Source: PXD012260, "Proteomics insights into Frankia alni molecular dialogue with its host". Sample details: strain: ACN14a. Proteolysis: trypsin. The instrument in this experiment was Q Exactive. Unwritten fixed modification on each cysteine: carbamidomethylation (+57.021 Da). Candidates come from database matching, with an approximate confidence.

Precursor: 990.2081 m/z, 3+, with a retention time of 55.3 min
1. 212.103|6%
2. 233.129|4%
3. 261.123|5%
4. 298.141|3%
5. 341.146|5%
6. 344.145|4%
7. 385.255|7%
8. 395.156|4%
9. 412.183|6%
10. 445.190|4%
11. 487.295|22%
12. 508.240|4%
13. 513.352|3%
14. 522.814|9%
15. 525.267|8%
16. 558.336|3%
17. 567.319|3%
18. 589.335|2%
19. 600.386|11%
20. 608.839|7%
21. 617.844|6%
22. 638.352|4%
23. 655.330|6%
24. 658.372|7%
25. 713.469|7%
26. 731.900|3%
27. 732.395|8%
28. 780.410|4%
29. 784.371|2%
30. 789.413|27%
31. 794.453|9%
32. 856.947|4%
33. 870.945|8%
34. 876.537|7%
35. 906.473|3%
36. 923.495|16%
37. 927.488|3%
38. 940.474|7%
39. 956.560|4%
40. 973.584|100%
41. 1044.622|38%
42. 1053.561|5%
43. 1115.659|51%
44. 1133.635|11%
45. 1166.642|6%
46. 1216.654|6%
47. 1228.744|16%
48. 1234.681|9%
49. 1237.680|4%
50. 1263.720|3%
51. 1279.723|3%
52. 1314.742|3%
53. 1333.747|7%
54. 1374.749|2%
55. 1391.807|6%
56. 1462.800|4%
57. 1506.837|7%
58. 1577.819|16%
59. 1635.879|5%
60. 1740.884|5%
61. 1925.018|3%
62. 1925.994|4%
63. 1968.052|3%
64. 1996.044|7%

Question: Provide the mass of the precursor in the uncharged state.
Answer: Subtract 1.00728 from the m/z and multiply the result by 3: 2967.602 Da.

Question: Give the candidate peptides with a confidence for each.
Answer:
1. NPEALIREPLTVEDYLAAPYISKPLR (99%)

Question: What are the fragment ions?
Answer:
y8: 973.584
y10: 1115.659
y9: 1044.622
b14^2: 789.413
y8^2: 487.295
b14: 1577.819
y11: 1228.744
b8: 923.495
b10: 1133.635
y5: 600.386
b7: 794.453
y9^2: 522.814
b11: 1234.681
b5: 525.267
b15^2: 870.945
y3: 385.255
y6: 713.469
b12-H2O^2: 658.372
b12: 1333.747
b11-H2O^2: 608.839
y7: 876.537
b18: 1996.044
y13: 1506.837
b4: 412.183
int. PLTVED: 655.330
b11^2: 617.844
y12: 1391.807
b2: 212.103
int. PY: 261.123
b3: 341.146
y14: 1635.879
b15: 1740.884
b13: 1462.800
b6: 638.352
int. TVED: 445.190
int. VED: 344.145
b14-H2O^2: 780.410
y8-NH3: 956.560
b5-NH3: 508.240
b4-NH3: 395.156
int. PY-CO: 233.129
b13^2: 731.900
y4: 513.352
b17: 1925.018
y10^2: 558.336
b16^2: 927.488
b8-NH3: 906.473
y23^2: 1314.742
int. PEA: 298.141
a18: 1968.052
b10^2: 567.319
int. PYISK: 589.335

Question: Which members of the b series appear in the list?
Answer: b2, b3, b4, b5, b6, b7, b8, b10, b11, b12, b13, b14, b15, b16, b17 and b18.

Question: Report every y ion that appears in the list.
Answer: y3, y4, y5, y6, y7, y8, y9, y10, y11, y12, y13, y14 and y23.